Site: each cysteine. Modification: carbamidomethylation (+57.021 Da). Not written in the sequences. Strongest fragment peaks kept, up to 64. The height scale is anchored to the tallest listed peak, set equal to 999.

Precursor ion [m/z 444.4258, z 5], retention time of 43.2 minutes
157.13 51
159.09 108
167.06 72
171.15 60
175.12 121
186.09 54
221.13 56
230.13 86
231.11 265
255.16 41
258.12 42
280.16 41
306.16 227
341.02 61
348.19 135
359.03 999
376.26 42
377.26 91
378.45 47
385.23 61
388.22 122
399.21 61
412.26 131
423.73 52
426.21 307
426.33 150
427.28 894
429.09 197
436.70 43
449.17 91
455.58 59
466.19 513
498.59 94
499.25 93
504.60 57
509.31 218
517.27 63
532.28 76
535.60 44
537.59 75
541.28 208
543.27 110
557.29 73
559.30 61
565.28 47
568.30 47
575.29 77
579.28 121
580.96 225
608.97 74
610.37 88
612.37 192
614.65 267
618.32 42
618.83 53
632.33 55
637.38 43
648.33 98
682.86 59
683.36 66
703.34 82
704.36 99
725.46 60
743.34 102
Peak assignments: 175.12 (y(1)), 306.16 (y(2)), 466.19 (y(3)), 579.28 (y(4)), 565.28 (y(8)++), 543.27 (y(12)+++), 580.96 (y(13)+++), 614.65 (y(14)+++), 648.33 (y(15)+++), 504.60 (b(12)+++), 449.17 (y(3)-NH3), 258.12 (b(2)-H2O), 682.86 (b(11)-H2O++), 683.36 (b(11)-NH3++)
Sequences that fit:
* QFTTLNRLDRHEQICMR (99%)
PTMs: only the fixed ones | Chemical formula: C92H152N32O28S2 | Monoisotopic mass: 2217.0895 Da | Precursor mass error: +1.4 ppm | Protein match: Zinc finger and BTB domain-containing protein 38 (ZBTB38, Q8NAP3) | Species: Homo sapiens | Neutral mass: 2217.093 Da

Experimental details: The biological source of the sample is Homo sapiens. The digestion used trypsin. These are HCD spectra.